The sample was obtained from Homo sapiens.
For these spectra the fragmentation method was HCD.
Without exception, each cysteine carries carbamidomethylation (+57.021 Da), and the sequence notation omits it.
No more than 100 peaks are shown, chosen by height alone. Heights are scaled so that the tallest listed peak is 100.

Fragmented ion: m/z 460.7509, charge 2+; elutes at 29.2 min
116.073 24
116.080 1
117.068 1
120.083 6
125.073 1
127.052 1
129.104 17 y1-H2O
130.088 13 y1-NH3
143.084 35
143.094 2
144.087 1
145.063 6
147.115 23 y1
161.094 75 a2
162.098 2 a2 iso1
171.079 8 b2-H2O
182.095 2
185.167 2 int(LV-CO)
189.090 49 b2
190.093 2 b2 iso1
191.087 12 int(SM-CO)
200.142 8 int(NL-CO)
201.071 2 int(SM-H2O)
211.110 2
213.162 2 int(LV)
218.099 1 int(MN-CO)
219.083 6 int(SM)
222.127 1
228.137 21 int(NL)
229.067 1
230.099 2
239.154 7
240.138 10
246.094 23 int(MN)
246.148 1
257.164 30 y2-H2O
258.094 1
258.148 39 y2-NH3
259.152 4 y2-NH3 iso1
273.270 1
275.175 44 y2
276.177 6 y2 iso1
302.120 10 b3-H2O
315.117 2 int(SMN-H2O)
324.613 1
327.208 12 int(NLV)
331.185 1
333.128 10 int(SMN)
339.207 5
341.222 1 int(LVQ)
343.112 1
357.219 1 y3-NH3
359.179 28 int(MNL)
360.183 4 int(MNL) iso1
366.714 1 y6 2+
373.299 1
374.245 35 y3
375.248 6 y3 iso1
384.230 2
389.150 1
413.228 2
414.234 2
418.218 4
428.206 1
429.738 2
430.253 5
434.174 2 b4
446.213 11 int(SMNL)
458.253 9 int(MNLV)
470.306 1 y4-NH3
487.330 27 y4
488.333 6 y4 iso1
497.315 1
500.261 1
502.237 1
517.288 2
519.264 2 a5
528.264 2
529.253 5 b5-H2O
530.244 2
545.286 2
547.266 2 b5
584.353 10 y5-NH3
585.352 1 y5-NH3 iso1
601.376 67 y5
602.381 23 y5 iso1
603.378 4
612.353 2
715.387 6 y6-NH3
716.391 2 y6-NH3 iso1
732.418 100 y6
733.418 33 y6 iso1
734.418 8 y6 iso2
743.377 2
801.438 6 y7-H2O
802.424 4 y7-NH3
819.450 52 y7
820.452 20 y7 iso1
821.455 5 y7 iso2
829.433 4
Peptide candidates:
1. TSMNLVQK | confident, 99%
Modified residues: none; Molecular formula: C38H69N11O13S; Theoretical neutral mass: 919.4797 Da; Intensity explained: 85%; Protein's organism: Homo sapiens